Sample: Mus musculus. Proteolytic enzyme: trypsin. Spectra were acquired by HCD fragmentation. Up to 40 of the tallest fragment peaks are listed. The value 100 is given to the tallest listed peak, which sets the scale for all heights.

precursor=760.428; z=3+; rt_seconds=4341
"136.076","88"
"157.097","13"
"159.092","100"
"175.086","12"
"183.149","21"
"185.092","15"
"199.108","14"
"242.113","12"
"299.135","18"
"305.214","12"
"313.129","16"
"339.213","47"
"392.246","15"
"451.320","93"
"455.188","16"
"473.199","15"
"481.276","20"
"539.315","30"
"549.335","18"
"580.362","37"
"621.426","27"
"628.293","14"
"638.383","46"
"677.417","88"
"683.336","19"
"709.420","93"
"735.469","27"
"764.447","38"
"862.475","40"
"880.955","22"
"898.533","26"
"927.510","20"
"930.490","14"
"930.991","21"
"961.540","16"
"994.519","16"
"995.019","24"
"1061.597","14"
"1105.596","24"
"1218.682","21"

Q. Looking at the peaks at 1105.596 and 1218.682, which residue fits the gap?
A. The observed gap, 113.086, agrees with the residue mass of leucine or isoleucine (L/I), 113.084.

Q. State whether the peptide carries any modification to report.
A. Yes, record a TMTpro tag on the N-terminus and a TMTpro tag on K15.

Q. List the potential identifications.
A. (tmtpro)-PFQGQVSGLYYNGLK(tmtpro)
Assignment confidence: secure

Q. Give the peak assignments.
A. 451.320 y1+; 136.076 imm. Y; 862.475 b5+; 735.469 y4+; 621.426 y3+; 898.533 y5+; 1105.596 b8+; 930.991 y14-NH3++; 1218.682 b9+; 549.335 b2+; 961.540 b6+; 1061.597 y6+; 305.214 tag ion